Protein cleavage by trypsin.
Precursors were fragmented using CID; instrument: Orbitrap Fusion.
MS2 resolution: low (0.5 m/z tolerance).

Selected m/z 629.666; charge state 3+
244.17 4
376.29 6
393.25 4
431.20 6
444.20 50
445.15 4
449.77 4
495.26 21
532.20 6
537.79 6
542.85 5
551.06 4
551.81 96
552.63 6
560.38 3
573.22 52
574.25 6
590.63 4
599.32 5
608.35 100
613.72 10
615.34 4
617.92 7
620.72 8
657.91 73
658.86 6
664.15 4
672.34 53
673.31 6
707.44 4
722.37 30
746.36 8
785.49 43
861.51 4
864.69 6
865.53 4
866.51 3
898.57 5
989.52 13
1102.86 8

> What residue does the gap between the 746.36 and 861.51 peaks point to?
The observed gap, 115.15, agrees with the residue mass of aspartate (D), 115.03.

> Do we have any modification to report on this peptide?
Yes, the following: a TMT 6/10/11-plex tag on the N-terminus and carbamidomethylation on C1.

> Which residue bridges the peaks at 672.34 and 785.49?
For a gap of 113.15, the match is leucine or isoleucine (L/I), with residue mass 113.08.

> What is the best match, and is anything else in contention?
  (+229.16)-C(+57.02)AATLDQILVEPDGR, very strong, 99%

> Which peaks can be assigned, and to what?
y7(2+) 393.25, y4 444.20, y4 iso1 445.15, y8(2+) 449.77, b7(2+) 495.26, b3 532.20, b8-18(2+) 542.85, b8(2+) 551.81, y5 573.22, y5 iso1 574.25, b9-18(2+) 599.32, b9(2+) 608.35, b4-18 615.34, b10(2+) 657.91, y6 672.34, y6 iso1 673.31, b11(2+) 722.37, b5 746.36, y7 785.49, b6 861.51, y8 898.57, b7 989.52

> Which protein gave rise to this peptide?
Flavo-diiron protein FprA1 (PAPYR_9608, A0ABQ8UF57), residues 1135 to 1149.

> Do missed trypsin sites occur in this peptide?
Zero missed sites.